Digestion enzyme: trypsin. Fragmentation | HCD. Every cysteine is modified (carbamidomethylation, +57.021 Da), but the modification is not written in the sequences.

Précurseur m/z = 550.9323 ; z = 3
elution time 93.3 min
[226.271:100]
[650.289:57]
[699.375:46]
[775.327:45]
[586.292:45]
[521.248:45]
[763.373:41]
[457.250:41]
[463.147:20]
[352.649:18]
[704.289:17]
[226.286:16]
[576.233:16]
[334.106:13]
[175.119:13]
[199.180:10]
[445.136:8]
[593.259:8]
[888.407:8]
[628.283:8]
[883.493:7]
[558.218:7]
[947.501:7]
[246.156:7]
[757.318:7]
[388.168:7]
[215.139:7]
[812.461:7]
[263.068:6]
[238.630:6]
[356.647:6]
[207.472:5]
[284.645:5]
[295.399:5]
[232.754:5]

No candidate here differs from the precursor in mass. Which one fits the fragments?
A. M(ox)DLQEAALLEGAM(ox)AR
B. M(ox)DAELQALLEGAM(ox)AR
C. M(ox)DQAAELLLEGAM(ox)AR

B, that is, M(ox)DAELQALLEGAM(ox)AR. Series b and y, matched ions: 10 for A, 13 for B and 8 for C.

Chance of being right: 99%
Assigned peaks: 175.119 (y(1) +R); 246.156 (y(2) +A); 521.248 (y(5) +GAM(ox)); 650.289 (y(6) +E); 763.373 (y(7) +L); 947.501 (y(9) +AL); 263.068 (b(2) +M(ox)D); 334.106 (b(3) +A); 463.147 (b(4) +E); 576.233 (b(5) +L); 704.289 (b(6) +Q); 775.327 (b(7) +A); 888.407 (b(8) +L); 457.250 (y(5)-64); 586.292 (y(6)-64); 699.375 (y(7)-64); 812.461 (y(8)-64); 883.493 (y(9)-64); 445.136 (b(4)-18); 558.218 (b(5)-18); 757.318 (b(7)-18)